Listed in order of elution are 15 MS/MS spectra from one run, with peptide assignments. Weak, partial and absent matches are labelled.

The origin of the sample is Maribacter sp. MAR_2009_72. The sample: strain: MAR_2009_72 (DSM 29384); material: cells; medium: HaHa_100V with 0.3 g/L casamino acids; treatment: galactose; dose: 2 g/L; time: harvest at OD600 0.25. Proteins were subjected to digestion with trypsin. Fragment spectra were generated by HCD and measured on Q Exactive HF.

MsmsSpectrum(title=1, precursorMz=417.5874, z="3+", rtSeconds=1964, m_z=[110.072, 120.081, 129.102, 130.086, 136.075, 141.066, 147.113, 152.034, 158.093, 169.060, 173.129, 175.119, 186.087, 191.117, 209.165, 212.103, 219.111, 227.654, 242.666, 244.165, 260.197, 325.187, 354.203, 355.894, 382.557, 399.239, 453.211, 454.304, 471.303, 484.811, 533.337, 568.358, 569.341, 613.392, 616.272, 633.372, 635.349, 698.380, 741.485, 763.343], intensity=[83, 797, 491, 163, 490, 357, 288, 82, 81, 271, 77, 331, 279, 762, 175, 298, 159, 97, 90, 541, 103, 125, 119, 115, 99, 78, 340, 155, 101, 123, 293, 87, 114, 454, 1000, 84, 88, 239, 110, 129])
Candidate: ANPNLKPE(me)LLK [85%]; something unlisted [15%]
Peaks accounted for: y1-18 at 129.10; y1-17 at 130.09; y1 at 147.11; a2 at 158.09; b2-17 at 169.06; b2 at 186.09; y2 at 260.20; internal PNL at 325.19; internal PE(me)L at 354.20; y9^3 at 355.89; y8^2 at 484.81; y9^2 at 533.34; y5 at 613.39; y6 at 741.49

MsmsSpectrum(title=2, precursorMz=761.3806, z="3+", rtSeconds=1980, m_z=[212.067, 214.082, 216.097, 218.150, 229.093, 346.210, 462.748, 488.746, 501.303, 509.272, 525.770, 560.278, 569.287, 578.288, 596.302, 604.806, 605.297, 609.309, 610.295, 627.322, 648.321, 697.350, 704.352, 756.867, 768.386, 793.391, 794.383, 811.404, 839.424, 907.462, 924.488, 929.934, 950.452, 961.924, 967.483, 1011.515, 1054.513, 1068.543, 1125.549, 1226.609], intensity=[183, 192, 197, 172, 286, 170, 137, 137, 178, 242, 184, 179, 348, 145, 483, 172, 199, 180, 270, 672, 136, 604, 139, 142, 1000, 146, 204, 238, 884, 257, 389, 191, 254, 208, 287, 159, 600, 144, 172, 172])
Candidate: QAGRVDPSLSGSASQAATSYQAK isolated at M+2 [99%]
Peaks accounted for: internal SQ at 216.10; y2 at 218.15; y3 at 346.21; b9^2 at 462.75; y4 at 509.27; b11-18^2 at 525.77; b12-18^2 at 569.29; b12^2 at 578.29; y5 at 596.30; b13-18^2 at 604.81; b13-17^2 at 605.30; b6-18 at 609.31; b6-17 at 610.30; b6 at 627.32; b14-18^2 at 648.32; y6 at 697.35; b16^2 at 756.87; y7 at 768.39; b8-18 at 793.39; b8-17 at 794.38; b8 at 811.40; y8 at 839.42; b9-17 at 907.46; b9 at 924.49; y9-17 at 950.45; y9 at 967.48; b10 at 1011.52; y10 at 1054.51; b11 at 1068.54; y11 at 1125.55; b13 at 1226.61

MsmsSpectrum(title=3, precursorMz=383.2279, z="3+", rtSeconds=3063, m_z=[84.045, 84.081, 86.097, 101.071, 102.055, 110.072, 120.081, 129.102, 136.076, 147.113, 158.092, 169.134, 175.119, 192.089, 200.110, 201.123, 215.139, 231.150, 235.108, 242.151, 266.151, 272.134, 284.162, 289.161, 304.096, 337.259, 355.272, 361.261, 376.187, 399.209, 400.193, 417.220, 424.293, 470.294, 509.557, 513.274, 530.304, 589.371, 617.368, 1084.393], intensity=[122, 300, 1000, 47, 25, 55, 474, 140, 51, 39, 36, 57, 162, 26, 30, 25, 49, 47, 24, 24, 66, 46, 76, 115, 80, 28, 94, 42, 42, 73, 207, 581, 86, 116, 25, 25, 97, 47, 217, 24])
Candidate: KLIDFLQNR isolated at M+1 [99%]
Peaks accounted for: Imm-Q-17 at 84.05; Imm-K-17 at 84.08; Imm-L/I at 86.10; Imm-Q at 101.07; Imm-F at 120.08; y1-17 at 158.09; b3-18^2 at 169.13; y1 at 175.12; internal LQ at 242.15; y2-17 at 272.13; y2 at 289.16; b3-18 at 337.26; b3 at 355.27; internal IDF at 376.19; y3-18 at 399.21; y3-17 at 400.19; y3 at 417.22; b4 at 470.29; y4-17 at 513.27; y4 at 530.30; a5 at 589.37; b5 at 617.37

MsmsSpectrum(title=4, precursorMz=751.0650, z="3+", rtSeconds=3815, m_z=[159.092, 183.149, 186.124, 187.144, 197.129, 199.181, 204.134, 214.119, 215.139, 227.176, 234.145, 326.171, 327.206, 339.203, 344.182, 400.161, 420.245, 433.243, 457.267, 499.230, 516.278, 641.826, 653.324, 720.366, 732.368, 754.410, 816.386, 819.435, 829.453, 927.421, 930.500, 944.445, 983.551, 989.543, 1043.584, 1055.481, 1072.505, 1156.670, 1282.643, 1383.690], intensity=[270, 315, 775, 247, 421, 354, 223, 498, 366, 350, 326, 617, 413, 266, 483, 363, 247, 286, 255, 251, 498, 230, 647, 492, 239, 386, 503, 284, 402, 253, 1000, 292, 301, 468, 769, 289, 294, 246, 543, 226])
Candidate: NVLLENAITPIQQYGYTQGK isolated at M+1 [99%]
Peaks accounted for: a2 at 186.12; y2 at 204.13; b2 at 214.12; b3 at 327.21; internal PIQ at 339.20; y4 at 433.24; y11^2 at 641.83; y6 at 653.32; b7 at 754.41; y7 at 816.39; y8-17 at 927.42; y8 at 944.45; y9-17 at 1055.48; y9 at 1072.51; y11 at 1282.64; y12 at 1383.69

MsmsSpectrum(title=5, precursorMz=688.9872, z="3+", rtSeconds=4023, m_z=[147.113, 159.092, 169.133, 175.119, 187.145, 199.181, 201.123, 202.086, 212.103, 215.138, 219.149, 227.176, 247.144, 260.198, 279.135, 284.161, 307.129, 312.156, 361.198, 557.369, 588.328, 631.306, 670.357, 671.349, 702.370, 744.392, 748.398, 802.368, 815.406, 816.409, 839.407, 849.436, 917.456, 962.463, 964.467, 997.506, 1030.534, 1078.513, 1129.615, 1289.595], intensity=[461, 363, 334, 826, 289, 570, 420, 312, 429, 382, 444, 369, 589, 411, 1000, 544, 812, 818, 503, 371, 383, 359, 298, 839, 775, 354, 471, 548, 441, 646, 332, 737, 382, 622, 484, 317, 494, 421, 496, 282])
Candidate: YE(me)ASPVDPNNDFNNLWR [85%]; something unlisted [15%]
Peaks accounted for: Imm-W at 159.09; y1 at 175.12; a2 at 279.14; internal SPV at 284.16; b2 at 307.13; internal PVD at 312.16; y2 at 361.20; y4 at 588.33; y5 at 702.37; y6 at 849.44; y7 at 964.47; y8 at 1078.51; y10 at 1289.60

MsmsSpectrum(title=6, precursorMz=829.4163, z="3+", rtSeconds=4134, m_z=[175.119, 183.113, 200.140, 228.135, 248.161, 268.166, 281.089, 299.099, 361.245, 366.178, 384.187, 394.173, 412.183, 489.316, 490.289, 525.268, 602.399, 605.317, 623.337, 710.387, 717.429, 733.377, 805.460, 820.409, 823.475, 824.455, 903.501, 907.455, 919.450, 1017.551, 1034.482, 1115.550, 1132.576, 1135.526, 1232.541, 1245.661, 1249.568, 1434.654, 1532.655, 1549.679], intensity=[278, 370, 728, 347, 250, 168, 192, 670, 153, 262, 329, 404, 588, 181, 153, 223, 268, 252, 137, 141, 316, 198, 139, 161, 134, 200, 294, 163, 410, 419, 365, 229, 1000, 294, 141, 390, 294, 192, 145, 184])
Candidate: QVPAVGGTLLDGGANTDWQDELTK isolated at M+1 [99%]
Peaks accounted for: a2 at 200.14; b2 at 228.14; y2 at 248.16; internal VPA at 268.17; y3 at 361.25; y4 at 490.29; y5 at 605.32; b8 at 710.39; y6 at 733.38; b9-18 at 805.46; b9 at 823.48; y7 at 919.45; y8 at 1034.48; y9 at 1135.53; y10-17 at 1232.54; y10 at 1249.57; y13 at 1434.65; y14-17 at 1532.66; y14 at 1549.68

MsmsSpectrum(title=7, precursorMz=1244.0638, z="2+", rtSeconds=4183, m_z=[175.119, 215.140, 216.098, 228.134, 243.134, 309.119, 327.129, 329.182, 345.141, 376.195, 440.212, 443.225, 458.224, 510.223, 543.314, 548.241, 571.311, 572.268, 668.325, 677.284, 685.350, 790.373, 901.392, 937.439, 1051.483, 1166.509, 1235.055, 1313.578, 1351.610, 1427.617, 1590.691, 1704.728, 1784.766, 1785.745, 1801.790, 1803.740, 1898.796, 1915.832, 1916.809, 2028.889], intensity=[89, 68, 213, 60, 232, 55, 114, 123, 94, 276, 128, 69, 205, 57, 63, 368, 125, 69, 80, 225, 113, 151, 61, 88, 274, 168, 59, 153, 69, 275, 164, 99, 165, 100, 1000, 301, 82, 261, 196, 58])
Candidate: IESQLNPNYNFDNFLEGDSNR isolated at M+1 [99%]
Peaks accounted for: y1 at 175.12; a2 at 215.14; internal SQ at 216.10; internal LN at 228.13; b2 at 243.13; internal ESQ-18 at 327.13; internal SQL at 329.18; internal ESQ at 345.14; y3 at 376.20; b4-18 at 440.21; internal SQLN at 443.23; b4 at 458.22; a5 at 543.31; y5 at 548.24; b5 at 571.31; b6-17 at 668.33; y6 at 677.28; b6 at 685.35; y7 at 790.37; y15^2 at 901.39; y8 at 937.44; y9 at 1051.48; y10 at 1166.51; precursor-17^2 at 1235.06; y11 at 1313.58; y12 at 1427.62; y13 at 1590.69; y14 at 1704.73; y15-17 at 1784.77; y15 at 1801.79; y16-17 at 1898.80; y16 at 1915.83; y17 at 2028.89

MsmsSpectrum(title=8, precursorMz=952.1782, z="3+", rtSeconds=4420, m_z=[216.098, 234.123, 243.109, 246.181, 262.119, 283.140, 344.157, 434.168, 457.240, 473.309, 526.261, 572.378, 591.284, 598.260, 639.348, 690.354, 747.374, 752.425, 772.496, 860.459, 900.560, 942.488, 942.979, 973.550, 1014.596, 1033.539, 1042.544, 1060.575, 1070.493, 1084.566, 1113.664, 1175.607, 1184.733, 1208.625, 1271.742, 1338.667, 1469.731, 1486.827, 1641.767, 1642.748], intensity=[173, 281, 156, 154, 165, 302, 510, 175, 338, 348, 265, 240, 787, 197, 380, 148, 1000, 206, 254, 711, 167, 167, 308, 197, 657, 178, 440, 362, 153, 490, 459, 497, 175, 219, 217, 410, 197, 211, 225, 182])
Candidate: TNQILSLPGQWETNSAVNQSIVNIVK isolated at M+1 [99%]
Peaks accounted for: b2 at 216.10; y2 at 246.18; internal PGQ at 283.14; b3 at 344.16; b4 at 457.24; y4 at 473.31; y5 at 572.38; internal PGQWE at 598.26; b6-18 at 639.35; b7-18 at 752.43; y7 at 772.50; y8 at 900.56; y9 at 1014.60; y19-18^2 at 1033.54; y19^2 at 1042.54; y10 at 1113.66; y12 at 1271.74; y14 at 1486.83

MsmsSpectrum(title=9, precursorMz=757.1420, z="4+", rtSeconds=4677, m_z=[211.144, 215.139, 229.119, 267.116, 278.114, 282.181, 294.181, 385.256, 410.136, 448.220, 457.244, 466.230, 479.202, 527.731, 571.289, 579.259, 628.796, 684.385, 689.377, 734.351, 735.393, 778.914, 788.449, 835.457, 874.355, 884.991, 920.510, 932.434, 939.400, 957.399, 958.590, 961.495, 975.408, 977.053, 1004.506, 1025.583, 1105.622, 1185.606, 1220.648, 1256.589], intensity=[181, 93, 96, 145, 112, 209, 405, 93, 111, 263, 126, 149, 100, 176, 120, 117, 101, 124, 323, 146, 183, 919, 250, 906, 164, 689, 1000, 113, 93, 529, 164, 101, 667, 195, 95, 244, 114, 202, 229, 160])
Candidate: EPIGSMGSDTPIAVLSQRPQLIYNYFK isolated at M+1 [90%]
Peaks accounted for: internal PI at 211.14; internal YN at 278.11; internal PIA at 282.18; y2 at 294.18; y3 at 457.24; b5-18 at 466.23; y4 at 571.29; y5 at 734.35; y11^2 at 735.39; y12^2 at 778.91; y13^2 at 835.46; b9 at 874.36; y14^2 at 884.99; y15^2 at 920.51; b10-18 at 957.40; b10 at 975.41; y16^2 at 977.05; y17^2 at 1025.58; b13 at 1256.59

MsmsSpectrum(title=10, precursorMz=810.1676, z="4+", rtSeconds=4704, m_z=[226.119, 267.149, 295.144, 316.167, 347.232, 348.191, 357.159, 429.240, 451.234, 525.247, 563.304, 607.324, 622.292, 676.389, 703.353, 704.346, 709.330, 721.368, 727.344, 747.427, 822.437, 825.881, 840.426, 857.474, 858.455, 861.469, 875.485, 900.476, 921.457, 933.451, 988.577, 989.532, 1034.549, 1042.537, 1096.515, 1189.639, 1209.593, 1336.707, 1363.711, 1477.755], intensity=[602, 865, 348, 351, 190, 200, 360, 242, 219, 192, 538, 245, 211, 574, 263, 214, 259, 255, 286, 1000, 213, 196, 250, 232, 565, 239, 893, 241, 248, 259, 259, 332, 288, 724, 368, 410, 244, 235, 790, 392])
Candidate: FFPQMSVTTLPAFYKNPDYIQALSESIK isolated at M+2 [90%]
Peaks accounted for: internal PQ at 226.12; a2 at 267.15; b2 at 295.14; internal PAF at 316.17; y3 at 347.23; internal PQM at 357.16; y8-18^2 at 429.24; y5 at 563.30; internal PAFYK at 607.32; y6 at 676.39; internal PAFYKN at 721.37; y7 at 747.43; y8-18 at 857.47; y8-17 at 858.46; y8 at 875.49; y9 at 988.58; y18^2 at 1042.54; y12 at 1363.71; y13 at 1477.76

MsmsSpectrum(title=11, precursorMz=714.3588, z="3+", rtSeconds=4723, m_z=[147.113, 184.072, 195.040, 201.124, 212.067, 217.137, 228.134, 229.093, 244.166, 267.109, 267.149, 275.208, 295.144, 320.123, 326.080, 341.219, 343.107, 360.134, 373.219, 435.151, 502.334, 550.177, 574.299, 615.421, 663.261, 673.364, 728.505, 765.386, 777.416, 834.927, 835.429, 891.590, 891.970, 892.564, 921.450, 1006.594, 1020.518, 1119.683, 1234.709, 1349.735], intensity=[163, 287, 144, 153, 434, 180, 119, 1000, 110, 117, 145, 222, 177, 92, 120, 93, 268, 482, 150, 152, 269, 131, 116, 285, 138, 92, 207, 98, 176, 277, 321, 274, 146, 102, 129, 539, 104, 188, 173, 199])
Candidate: NNMLN(deam)GFDDIDYLLNIKK [90%]
Peaks accounted for: y1 at 147.11; b2-17 at 212.07; internal LN at 228.13; b2 at 229.09; y2 at 275.21; internal N(deam)GF at 320.12; internal LLN at 341.22; b3-17 at 343.11; b3 at 360.13; internal N(deam)GFD at 435.15; y4 at 502.33; y5 at 615.42; y6 at 728.51; y13^2 at 777.42; y14^2 at 834.93; y14^2+i at 835.43; y8 at 1006.59; y9 at 1119.68; y10 at 1234.71; y11 at 1349.74

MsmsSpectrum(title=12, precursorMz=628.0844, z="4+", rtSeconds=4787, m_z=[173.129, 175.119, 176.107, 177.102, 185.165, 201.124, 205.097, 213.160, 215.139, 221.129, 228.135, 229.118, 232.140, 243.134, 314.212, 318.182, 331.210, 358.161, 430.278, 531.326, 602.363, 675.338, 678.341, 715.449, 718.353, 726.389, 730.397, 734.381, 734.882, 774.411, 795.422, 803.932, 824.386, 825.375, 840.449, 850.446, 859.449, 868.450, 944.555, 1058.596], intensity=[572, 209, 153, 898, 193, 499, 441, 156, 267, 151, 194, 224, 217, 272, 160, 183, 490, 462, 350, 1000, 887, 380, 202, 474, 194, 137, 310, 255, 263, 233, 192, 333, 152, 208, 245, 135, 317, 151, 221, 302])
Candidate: GFLEDLVQFSADKNTQLATVVGR isolated at M+1 [95%]
Peaks accounted for: internal TV-28 at 173.13; y1 at 175.12; a2 at 177.10; internal LV-28 at 185.17; internal TV at 201.12; b2 at 205.10; internal LV at 213.16; internal LE-28 at 215.14; internal VQ at 228.14; internal DL at 229.12; y2 at 232.14; internal LE at 243.13; b3 at 318.18; y3 at 331.21; internal LED at 358.16; y4 at 430.28; y5 at 531.33; y6 at 602.36; b6 at 675.34; y7 at 715.45; y14^2 at 730.40; b7 at 774.41; y15-17^2 at 795.42; y15^2 at 803.93; y16-17^2 at 859.45; y9 at 944.56; y10 at 1058.60

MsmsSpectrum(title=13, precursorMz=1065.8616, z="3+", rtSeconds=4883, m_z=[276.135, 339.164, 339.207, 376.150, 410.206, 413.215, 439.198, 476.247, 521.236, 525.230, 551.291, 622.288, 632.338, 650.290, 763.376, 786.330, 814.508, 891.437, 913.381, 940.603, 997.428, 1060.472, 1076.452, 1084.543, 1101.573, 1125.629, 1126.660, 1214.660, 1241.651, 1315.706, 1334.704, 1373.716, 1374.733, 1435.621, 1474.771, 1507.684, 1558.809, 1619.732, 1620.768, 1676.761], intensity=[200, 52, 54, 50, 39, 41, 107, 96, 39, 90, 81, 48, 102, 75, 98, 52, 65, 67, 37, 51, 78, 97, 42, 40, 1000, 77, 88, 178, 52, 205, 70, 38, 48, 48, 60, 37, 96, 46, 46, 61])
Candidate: FQYPGGPPDTPYDLAGW(ox)TLPLQMGVSVDR isolated at M+2 [85%]; something unlisted [15%]
Peaks accounted for: b2 at 276.14; internal PYD at 376.15; b3 at 439.20; y4 at 476.25; internal PGGPPD at 521.24; y10^2 at 551.29; y6 at 632.34; b6 at 650.29; y7 at 763.38; y8 at 891.44; b10 at 1060.47; y10-17 at 1084.54; y10 at 1101.57; y11 at 1214.66; y12 at 1315.71; b13 at 1435.62; b15 at 1619.73; b16 at 1676.76

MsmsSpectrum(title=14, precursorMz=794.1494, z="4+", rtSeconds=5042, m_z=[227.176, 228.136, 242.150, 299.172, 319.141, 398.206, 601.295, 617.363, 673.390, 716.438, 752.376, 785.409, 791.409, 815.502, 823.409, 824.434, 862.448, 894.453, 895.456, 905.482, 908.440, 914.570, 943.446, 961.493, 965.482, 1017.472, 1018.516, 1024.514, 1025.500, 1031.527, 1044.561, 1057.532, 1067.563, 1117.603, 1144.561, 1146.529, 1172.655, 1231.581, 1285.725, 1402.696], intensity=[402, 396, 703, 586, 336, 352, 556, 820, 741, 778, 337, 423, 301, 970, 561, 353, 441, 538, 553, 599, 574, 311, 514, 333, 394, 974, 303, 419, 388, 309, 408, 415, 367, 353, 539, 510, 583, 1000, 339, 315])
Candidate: QTVGAGDTVNVAMQEDAQALEEVVVTAQGIK isolated at M+2 [30%]; QTVGAGDTVNVAMQ(deam)EDAQALEEVVVTAQGIK isolated at M+1 [15%]; QTVGAGDTVNVAMQEDAQ(deam)ALEEVVVTAQGIK isolated at M+1 [10%]; something unlisted [45%]
Deamidation and a 13C precursor both add about 1 Da.
Peaks accounted for for the leading candidate: internal VGA at 228.14; internal QGI at 299.17; y6 at 617.36; y7 at 716.44; y8 at 815.50; y9 at 914.57; b10 at 943.45; b11-18 at 1024.51; b11-17 at 1025.50; y11 at 1172.66

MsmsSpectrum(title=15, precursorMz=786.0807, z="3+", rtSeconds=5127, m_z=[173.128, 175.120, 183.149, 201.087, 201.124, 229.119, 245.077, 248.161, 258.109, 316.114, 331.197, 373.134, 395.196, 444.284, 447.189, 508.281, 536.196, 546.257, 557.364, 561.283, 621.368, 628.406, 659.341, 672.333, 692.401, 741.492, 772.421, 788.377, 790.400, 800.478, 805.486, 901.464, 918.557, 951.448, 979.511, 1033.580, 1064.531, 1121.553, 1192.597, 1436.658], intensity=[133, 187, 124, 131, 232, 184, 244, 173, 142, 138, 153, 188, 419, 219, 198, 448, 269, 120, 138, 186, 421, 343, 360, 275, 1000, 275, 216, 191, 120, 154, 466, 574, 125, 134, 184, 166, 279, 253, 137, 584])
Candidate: LPAYDVLEYGAEDLIALLM(ox)TK isolated at M+2 [99%]
Peaks accounted for: a2 at 183.15; internal AE at 201.09; internal DL-28 at 201.12; internal DL at 229.12; internal ED at 245.08; y2 at 248.16; internal GAE at 258.11; internal AED at 316.11; y3-64 at 331.20; internal GAED at 373.13; y3 at 395.20; y4-64 at 444.28; internal PAYD at 447.19; y4 at 508.28; internal PAYDV at 546.26; y5-64 at 557.36; y5 at 621.37; y6-64 at 628.41; b6 at 659.34; y6 at 692.40; y7-64 at 741.49; b7 at 772.42; y7 at 805.49; b8 at 901.46; b9 at 1064.53; b10 at 1121.55; b11 at 1192.60; b13 at 1436.66